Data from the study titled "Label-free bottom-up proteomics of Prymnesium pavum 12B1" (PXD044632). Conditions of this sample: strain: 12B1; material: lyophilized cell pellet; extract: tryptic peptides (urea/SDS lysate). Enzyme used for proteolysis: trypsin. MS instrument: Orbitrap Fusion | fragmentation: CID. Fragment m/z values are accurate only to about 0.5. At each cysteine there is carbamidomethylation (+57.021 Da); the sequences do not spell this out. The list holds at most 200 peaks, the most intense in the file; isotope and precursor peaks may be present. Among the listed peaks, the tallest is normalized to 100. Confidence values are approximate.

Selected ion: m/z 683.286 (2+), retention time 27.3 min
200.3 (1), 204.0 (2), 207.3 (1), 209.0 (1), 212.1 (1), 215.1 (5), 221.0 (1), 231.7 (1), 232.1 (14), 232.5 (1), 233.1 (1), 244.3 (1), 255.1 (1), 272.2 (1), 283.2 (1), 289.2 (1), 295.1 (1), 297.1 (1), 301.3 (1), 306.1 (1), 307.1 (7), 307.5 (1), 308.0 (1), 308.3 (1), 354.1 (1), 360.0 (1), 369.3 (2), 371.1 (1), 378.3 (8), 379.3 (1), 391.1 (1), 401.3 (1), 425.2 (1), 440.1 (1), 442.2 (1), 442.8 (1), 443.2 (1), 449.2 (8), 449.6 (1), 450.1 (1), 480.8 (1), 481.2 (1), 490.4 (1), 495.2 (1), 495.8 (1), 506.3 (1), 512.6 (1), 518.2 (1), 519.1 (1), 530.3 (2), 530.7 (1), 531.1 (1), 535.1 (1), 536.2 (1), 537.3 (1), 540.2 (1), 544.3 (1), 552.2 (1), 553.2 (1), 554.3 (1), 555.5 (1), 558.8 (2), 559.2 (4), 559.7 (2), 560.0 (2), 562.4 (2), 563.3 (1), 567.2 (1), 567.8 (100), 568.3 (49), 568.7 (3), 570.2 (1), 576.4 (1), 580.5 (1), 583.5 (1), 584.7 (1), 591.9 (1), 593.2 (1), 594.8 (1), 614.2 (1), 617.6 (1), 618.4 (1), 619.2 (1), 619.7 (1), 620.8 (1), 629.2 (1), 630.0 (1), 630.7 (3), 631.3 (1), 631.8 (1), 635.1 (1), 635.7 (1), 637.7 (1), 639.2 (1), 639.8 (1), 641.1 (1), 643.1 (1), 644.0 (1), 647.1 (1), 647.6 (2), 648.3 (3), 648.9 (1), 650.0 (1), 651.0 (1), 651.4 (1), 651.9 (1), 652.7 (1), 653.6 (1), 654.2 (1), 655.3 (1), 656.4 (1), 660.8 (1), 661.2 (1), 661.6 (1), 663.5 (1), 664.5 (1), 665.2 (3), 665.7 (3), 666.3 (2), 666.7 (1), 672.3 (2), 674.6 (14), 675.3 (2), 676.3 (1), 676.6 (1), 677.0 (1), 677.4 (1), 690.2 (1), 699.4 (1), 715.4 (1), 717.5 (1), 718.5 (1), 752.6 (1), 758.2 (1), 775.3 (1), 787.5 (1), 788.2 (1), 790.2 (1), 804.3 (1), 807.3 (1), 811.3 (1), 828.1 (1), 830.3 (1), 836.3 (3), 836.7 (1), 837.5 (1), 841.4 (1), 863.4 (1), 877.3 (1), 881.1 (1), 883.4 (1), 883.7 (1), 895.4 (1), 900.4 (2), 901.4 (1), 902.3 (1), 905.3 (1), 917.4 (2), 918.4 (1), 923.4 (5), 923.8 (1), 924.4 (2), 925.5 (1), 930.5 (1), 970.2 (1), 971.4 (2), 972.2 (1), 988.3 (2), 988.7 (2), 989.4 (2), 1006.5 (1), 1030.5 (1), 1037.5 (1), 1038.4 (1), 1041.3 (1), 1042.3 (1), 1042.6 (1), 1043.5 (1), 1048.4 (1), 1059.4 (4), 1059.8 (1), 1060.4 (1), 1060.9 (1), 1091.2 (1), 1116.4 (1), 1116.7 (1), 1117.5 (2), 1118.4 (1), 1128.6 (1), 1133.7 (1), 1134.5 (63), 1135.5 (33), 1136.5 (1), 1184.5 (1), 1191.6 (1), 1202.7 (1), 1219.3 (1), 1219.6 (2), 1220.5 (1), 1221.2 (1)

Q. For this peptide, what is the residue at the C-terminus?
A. Lysine, i.e. K.

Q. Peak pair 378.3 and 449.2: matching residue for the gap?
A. Gap: 70.9 | Match: alanine (A) | Residue mass: 71.0

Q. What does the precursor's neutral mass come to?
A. Using (m/z − 1.00728) × 2, the mass is 1364.557 Da.

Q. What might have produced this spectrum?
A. ACPNSCNLAACK
Reliability: 0.99

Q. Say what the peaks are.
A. 307.1 (y2 +CK); 378.3 (y3 +A); 449.2 (y4 +A); 562.4 (y5 +L); 836.3 (y7 +CN); 923.4 (y8 +S); 1134.5 (y10 +PN); 567.8 (y10++); 648.3 (y11++ +C); 232.1 (b2 +AC); 530.3 (b5 +PNS); 917.4 (b8 +CNL); 988.3 (b9 +A); 1059.4 (b10 +A); 1117.5 (y10-NH3); 900.4 (b8-NH3); 674.6 (prec-H2O++); 379.3 (y3 13C); 563.3 (y5 13C); 901.4 (b8-NH3 13C); 918.4 (b8 13C); 1118.4 (y10-NH3 13C); 1135.5 (y10 13C)